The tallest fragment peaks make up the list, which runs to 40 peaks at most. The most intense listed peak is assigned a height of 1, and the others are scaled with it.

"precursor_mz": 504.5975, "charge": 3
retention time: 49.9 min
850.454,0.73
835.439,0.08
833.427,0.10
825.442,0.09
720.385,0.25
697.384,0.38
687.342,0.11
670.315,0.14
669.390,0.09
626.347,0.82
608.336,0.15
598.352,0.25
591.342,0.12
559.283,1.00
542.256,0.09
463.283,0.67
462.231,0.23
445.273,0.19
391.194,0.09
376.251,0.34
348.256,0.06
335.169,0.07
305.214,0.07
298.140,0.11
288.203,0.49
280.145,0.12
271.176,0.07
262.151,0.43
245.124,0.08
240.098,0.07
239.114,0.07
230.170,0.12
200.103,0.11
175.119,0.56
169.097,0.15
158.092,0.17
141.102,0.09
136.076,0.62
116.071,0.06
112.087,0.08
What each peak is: 112.087 imm. R-NH3 | 136.076 imm. Y | 141.102 internal PA-CO | 158.092 y1-NH3 | 169.097 internal PA | 175.119 y1 | 200.103 internal AQ | 245.124 y2-NH3 | 262.151 y2 | 280.145 y5²⁺ | 298.140 internal PAE | 305.214 cleaved tag | 335.169 y6-H2O²⁺ | 348.256 a1 | 376.251 b1 | 391.194 y3 | 445.273 b2-H2O | 462.231 y4 | 463.283 b2 | 542.256 y5-NH3 | 559.283 y5 | 598.352 a3 | 608.336 b3-H2O | 626.347 b3 | 669.390 a4 | 670.315 y6-NH3 | 687.342 y6 | 697.384 b4 | 825.442 b5
Peptide call: [TMTpro]-ASYAQQPAESR, probability 99%
PTMs: a TMTpro tag on the N-terminus | Molecular formula: C58[13C]7H103N17[15N]2O22 | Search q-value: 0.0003 | Precursor neutral mass: 1510.771 Da | Order taken from the database: none

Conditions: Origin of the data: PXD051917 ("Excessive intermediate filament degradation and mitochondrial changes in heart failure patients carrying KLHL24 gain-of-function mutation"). The specimen is from Homo sapiens. Protein cleavage by trypsin. These are HCD spectra acquired on Orbitrap Exploris 480.